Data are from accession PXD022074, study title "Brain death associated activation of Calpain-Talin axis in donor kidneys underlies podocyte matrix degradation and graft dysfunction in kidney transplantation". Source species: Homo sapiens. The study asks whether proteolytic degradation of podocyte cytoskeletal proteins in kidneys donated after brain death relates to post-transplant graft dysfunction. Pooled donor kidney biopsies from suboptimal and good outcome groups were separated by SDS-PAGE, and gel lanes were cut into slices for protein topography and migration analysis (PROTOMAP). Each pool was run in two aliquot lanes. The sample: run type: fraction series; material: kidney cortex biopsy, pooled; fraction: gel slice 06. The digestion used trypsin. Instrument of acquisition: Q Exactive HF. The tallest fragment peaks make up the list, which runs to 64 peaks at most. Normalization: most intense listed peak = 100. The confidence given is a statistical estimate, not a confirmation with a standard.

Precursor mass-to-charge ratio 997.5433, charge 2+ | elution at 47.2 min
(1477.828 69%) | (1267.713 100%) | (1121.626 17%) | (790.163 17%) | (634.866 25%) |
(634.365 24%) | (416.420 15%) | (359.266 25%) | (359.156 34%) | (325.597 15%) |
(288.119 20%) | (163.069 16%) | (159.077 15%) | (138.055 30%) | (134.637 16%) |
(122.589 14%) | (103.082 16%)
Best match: ASEAASPLPDSPGDKLVIVK
Confidence: high, 90%
Could also be: none
Modified residues: none; Error: -0.6 ppm; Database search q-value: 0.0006; Order not fixed by the main ion series: A1-S2, A5-L8, P9-V17, I18-K20
Fragment matches: 159.077 = b2 | 288.119 = b3 | 359.156 = b4 | 359.266 = y3 | 634.365 = y12^2 | 634.866 = y12^2+i | 1267.713 = y12